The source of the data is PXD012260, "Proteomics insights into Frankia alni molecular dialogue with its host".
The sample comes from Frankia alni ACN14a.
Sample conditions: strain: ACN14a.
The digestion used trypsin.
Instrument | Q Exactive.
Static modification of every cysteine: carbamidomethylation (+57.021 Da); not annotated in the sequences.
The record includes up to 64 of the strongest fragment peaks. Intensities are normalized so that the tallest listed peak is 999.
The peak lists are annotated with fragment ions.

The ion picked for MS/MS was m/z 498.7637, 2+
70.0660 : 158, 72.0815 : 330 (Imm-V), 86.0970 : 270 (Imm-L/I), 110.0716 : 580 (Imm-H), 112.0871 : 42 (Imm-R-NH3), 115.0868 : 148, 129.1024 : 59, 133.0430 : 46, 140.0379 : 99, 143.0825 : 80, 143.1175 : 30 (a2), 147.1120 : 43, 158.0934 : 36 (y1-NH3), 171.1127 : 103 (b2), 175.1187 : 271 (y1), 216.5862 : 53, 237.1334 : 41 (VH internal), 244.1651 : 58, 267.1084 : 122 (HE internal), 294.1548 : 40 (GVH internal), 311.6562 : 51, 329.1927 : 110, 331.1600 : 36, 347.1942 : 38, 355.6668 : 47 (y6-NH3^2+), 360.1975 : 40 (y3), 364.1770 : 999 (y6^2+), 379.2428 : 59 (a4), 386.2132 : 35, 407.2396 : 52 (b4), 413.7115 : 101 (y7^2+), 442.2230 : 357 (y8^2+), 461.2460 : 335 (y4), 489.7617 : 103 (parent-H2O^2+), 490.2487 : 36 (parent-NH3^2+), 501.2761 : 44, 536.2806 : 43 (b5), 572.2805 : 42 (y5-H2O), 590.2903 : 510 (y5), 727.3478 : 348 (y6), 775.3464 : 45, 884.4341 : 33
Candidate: IGVHETGQR
Assignment confidence: 99%
Lower-ranked matches: none close
Mods: none | Chemical formula: C41H69N15O14 | Monoisotopic mass: 995.5148 Da | Error: -2.0 ppm | Share of listed intensity explained: 81% | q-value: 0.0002